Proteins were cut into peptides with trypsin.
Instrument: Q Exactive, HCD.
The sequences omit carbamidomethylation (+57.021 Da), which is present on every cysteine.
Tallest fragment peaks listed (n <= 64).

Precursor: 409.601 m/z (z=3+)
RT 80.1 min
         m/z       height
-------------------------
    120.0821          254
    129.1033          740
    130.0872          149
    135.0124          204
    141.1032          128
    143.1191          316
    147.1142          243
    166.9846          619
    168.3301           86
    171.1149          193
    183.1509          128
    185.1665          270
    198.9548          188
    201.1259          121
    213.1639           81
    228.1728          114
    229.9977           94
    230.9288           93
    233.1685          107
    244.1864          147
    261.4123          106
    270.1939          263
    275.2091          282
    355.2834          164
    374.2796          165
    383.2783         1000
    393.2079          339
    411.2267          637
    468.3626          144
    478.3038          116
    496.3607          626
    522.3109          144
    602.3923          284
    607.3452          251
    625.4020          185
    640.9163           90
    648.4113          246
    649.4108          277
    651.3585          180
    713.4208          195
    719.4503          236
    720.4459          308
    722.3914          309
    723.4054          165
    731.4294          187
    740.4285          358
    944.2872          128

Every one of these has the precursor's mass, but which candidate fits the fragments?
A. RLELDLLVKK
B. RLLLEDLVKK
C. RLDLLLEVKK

The answer is RLLLEDLVKK, option B. Totals of matched b and y ions: 6 for A, 11 for B and 4 for C.

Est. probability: 0.99
Fragment annotation: 129.10 y(1)-H2O, 130.09 y(1)-NH3, 147.11 y(1), 244.19 y(4)++, 270.19 b(2), 275.21 y(2), 355.28 a(3), 374.28 y(3), 383.28 b(3), 496.36 b(4), 602.39 y(5), 625.40 b(5), 713.42 y(6)-H2O, 723.41 b(6)-NH3, 731.43 y(6), 740.43 b(6)